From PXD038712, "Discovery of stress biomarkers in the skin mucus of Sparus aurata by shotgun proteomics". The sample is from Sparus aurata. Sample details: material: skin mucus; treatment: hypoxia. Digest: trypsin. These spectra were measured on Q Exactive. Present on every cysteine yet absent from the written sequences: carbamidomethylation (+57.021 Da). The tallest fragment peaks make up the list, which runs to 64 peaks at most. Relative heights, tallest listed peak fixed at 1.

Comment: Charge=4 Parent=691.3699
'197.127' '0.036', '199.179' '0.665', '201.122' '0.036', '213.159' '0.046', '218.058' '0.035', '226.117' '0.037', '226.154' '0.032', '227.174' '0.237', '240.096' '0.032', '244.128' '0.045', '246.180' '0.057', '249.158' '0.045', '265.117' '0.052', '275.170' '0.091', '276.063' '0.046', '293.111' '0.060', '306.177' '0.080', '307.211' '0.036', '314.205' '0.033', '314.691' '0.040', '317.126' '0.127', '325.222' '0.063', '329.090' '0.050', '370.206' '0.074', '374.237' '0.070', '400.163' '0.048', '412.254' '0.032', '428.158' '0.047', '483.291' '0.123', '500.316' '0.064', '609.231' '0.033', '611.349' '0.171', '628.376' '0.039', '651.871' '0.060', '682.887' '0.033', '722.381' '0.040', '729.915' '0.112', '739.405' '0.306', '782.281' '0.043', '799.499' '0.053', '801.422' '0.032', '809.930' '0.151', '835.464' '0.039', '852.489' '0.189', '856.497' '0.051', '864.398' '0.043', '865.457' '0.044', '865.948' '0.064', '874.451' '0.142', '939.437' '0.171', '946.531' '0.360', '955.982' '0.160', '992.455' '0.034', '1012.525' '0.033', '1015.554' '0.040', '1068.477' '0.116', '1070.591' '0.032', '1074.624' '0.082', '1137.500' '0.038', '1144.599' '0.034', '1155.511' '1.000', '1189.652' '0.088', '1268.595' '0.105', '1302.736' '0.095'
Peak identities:
197.127,int PV
213.159,int VL
218.058,int CG
226.154,b2
244.128,int DK
246.180,y2
265.117,int YE-CO
293.111,int YE
306.177,b6^2+
307.211,b3-H2O
317.126,int CGV
325.222,b3
370.206,b7^2+
412.254,b4
483.291,b5
611.349,b6
651.871,y11^2+
722.381,b7-NH3
729.915,y13^2+
739.405,b7
801.422,y14-NH3^2+
809.930,y14^2+
835.464,b8-NH3
852.489,b8
874.451,y15^2+
946.531,y8
955.982,y16^2+
1012.525,y17^2+
1015.554,b9
1074.624,y9
1144.599,b10
1189.652,y10
1302.736,y11
First choice: KPVSAQQLYECGVLDKPTFNQLVK
ID confidence: 99%
Competing matches: none found
Modified residues: only the fixed ones; Calculated monoisotopic mass: 2761.4473 Da; Share of listed intensity explained: 47%; From protein: Desmoplakin b (LOC115591463, A0A671W225); Position in protein: 2435-2458; Precursor neutral mass: 2761.450 Da